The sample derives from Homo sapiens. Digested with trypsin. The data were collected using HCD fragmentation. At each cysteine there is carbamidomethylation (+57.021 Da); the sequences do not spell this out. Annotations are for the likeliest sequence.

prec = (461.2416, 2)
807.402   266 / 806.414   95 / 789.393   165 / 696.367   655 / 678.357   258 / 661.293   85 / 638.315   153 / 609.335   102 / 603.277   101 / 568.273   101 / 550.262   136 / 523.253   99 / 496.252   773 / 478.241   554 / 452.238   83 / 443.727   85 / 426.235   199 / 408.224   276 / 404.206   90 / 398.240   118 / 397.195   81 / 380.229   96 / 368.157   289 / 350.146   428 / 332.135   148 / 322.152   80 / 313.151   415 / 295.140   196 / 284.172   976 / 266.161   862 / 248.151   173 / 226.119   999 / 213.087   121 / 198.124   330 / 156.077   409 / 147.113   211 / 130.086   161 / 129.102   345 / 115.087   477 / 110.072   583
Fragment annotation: b2 at 226.12 | y2 at 284.17 | y2-H2O at 266.16 | y4 at 496.25 | y6 at 696.37 | immonium H at 110.07 | y4-H2O at 478.24 | PDH internal at 350.15 | b3 at 313.15 | y1-H2O at 129.10 | a2 at 198.12 | b4-H2O at 408.22 | y7-NH3 at 807.40 | y6-H2O at 678.36 | y1 at 147.11 | b4 at 426.24 | b3-H2O at 295.14 | y1-NH3 at 130.09 | b6 at 638.32 | PD internal at 213.09 | a4 at 398.24 | y5 at 609.34 | y7-H2O at 806.41 | y7-NH3++ at 404.21 | p-H2O++ at 452.24
Shortlist:
1) PQSLPDHK: firm, 99%
Modifications: none
Mass error: -3.2 ppm
Explained intensity: 79%
Protein match: Tissue alpha-L-fucosidase (FUCA1, P04066)
Protein positions: 285-292
Observed mass: 920.469 Da
Order not fixed by the main ion series: P1-Q2, P5-D6